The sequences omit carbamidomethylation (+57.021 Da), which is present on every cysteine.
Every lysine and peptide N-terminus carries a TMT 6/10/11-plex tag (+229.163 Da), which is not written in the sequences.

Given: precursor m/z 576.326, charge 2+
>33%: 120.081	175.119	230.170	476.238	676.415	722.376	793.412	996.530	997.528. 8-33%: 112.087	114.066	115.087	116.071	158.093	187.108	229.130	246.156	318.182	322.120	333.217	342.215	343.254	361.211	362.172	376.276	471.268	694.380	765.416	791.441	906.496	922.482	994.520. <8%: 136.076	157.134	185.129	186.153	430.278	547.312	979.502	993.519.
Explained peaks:
- y1 +R, 175.119
- y2 +A, 246.156
- y4 +AL, 430.278
- y6 +VF, 676.415
- y7 +D, 791.441
- b1 +M, 361.211
- b2 +D, 476.238
- b4 +VF, 722.376
- b5 +A, 793.412
- b6 +L, 906.496
- y1-NH3, 158.093
- y2-NH3, 229.130
- y3-NH3, 342.215
- a1, 333.217
- a3, 547.312
- a4, 694.380
- a5, 765.416
- int. AL-CO, 157.134
- int. AL, 185.129
- int. VFA, 318.182
- int. DVF, 362.172
- imm(R-NH3), 112.087
- imm(F), 120.081
- tag ion, 230.170
Possible sequences:
1. MDVFALAR (99%)
Formula: C49[13C]4H87N12[15N]O13S
Precursor neutral mass: 1150.637 Da
Order not shown by the fragments: V3-F4

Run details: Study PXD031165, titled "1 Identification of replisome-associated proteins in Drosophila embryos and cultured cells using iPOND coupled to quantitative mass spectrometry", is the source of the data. The sample was taken from Drosophila melanogaster. Proteolytic enzyme: trypsin. Fragmentation = HCD.